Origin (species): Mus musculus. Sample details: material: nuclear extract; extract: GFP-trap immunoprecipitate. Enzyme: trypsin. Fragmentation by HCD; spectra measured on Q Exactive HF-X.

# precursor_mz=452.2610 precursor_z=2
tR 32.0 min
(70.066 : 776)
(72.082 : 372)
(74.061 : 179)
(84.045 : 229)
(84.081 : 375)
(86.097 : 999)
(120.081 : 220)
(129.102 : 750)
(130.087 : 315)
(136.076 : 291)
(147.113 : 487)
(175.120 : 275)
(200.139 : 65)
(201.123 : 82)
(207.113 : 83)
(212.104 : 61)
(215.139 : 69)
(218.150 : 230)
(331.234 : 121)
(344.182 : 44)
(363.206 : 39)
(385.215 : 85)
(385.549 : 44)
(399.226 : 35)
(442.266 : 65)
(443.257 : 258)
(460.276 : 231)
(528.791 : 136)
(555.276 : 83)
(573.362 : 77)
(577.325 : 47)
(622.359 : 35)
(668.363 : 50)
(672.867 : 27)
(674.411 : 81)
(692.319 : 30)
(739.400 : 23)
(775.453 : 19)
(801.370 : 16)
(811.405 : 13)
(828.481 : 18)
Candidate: QTTIELAK (0.99)
Modifications: none; Monoisotopic mass: 902.5073 Da; Species: Mus musculus
Interpreted peaks:
y1 +K	147.113
y2 +A	218.150
y3 +L	331.234
y4 +E	460.276
y5 +I	573.362
y6 +T	674.411
y7 +T	775.453
y1-H2O	129.102
y1-NH3	130.087
y2-H2O	200.139
y2-NH3	201.123
y4-H2O	442.266
b2-H2O	212.104
b5-H2O	555.276
b6-H2O	668.363
b7-H2O	739.400
parent-H2O++	443.257
int TI	215.139
int TIE	344.182
imm. T	74.061
imm. E-H2O	84.045
imm. K-NH3	84.081
imm. L/I	86.097